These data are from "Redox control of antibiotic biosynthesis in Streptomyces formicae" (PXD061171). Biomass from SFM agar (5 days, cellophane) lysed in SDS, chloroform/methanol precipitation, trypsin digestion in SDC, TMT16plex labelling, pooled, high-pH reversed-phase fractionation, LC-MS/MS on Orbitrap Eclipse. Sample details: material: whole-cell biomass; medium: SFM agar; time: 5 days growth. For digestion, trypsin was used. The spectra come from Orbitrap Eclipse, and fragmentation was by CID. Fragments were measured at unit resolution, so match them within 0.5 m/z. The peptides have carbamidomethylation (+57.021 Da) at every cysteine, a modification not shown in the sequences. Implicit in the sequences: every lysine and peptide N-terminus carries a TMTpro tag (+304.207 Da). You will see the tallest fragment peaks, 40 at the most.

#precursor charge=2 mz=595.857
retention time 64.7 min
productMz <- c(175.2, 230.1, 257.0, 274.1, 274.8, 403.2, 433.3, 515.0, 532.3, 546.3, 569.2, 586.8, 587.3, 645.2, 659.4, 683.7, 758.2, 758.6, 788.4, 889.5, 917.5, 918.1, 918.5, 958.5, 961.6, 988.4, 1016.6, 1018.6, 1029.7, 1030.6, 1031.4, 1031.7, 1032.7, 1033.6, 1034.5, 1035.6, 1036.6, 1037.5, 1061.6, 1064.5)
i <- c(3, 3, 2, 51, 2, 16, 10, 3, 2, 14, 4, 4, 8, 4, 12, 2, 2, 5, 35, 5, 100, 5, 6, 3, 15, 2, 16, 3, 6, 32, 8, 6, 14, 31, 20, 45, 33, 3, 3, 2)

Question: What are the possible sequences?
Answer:
#1 QLLEEVR | 99%

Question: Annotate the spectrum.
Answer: [(175.2, "y1"), (274.1, "y2"), (403.2, "y3"), (532.3, "y4"), (645.2, "y5"), (433.3, "b1"), (546.3, "b2"), (659.4, "b3"), (788.4, "b4"), (917.5, "b5"), (1016.6, "b6"), (257.0, "y2-NH3"), (889.5, "a5"), (586.8, "p-H2O^2+")]

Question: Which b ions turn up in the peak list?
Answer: b1, b2, b3, b4, b5 and b6.

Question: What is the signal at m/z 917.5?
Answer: The m/z 917.5 peak is b5, meaning the first 5 residues (QLLEE), charge 1+.